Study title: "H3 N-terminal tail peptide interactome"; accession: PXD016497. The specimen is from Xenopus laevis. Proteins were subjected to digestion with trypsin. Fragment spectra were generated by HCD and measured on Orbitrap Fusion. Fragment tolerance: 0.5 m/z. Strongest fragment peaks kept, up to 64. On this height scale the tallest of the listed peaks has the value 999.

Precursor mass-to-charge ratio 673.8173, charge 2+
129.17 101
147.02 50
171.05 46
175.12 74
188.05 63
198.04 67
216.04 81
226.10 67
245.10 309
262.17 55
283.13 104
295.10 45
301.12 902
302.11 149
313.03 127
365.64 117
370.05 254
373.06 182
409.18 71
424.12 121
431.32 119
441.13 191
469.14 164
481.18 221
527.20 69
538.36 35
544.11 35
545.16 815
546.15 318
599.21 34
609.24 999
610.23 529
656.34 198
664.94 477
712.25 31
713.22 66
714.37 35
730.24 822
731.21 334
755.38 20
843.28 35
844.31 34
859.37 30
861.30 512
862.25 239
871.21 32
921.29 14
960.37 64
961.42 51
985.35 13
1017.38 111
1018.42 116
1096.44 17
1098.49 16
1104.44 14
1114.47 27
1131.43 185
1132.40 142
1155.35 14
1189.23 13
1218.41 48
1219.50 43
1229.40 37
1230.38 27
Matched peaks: 175.12 -> y1 | 188.05 -> a2 | 198.04 -> b2-H2O | 216.04 -> b2 | 245.10 -> y2-NH3 | 262.17 -> y2 | 313.03 -> b3-NH3 | 365.64 -> y6^2 | 370.05 -> b4-NH3 | 409.18 -> y3 | 431.32 -> y7^2 | 469.14 -> b5-NH3 | 481.18 -> y8^2 | 599.21 -> b6-H2O | 664.94 -> precursor-H2O^2 | 712.25 -> y6-H2O | 713.22 -> y6-NH3 | 730.24 -> y6 | 731.21 -> y6 M+1 | 843.28 -> y7-H2O | 861.30 -> y7 | 862.25 -> y7 M+1 | 921.29 -> b9-NH3 | 960.37 -> y8 | 1017.38 -> y9 | 1114.47 -> y10-NH3 | 1131.43 -> y10 | 1132.40 -> y10 M+1 | 1155.35 -> b11-NH3 | 1218.41 -> y11 | 1219.50 -> y11 M+1
First choice: QSNGVMPSHFSR (prob. 99%)
PTMs: none
Chemical formula: C56H87N19O18S
Bonds covered: 9 of 11
Source protein: Small ribosomal subunit protein eS19 (XELAEV_18003966mg, A0AA97PYN5)
Organism: Xenopus laevis
Observed mass: 1345.620 Da
Order not shown by the fragments: P7-H9